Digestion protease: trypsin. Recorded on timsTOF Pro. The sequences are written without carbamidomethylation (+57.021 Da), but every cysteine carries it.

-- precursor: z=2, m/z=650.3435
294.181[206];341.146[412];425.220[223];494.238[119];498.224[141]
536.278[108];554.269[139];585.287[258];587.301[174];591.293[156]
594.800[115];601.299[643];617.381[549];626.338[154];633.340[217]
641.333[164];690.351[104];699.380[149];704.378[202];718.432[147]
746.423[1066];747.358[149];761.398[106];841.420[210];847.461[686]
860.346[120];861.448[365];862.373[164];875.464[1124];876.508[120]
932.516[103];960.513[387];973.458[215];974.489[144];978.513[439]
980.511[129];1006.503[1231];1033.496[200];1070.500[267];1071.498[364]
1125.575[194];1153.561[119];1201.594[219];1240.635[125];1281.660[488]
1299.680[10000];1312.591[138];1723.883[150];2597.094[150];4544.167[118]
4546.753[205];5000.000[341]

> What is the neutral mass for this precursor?
The m/z less the proton mass (1.00728), all multiplied by 2, is 1298.672 Da.

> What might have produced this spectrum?
RLAYLEEMFK, 99%

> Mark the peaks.
294.181 y(2); 425.220 y(3); 554.269 y(4); 617.381 b(5); 746.423 b(6); 875.464 b(7); 1006.503 b(8); 1153.561 b(9); 1125.575 y(9)-H2O; 978.513 a(8); 641.333 precursor-H2O++; 1299.680 precursor

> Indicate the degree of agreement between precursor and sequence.
The expected m/z is 650.3419, making the error +2.4 ppm.

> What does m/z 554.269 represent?
For m/z 554.269, the assignment is y(4): the last 4 residues (EMFK), charge 1+.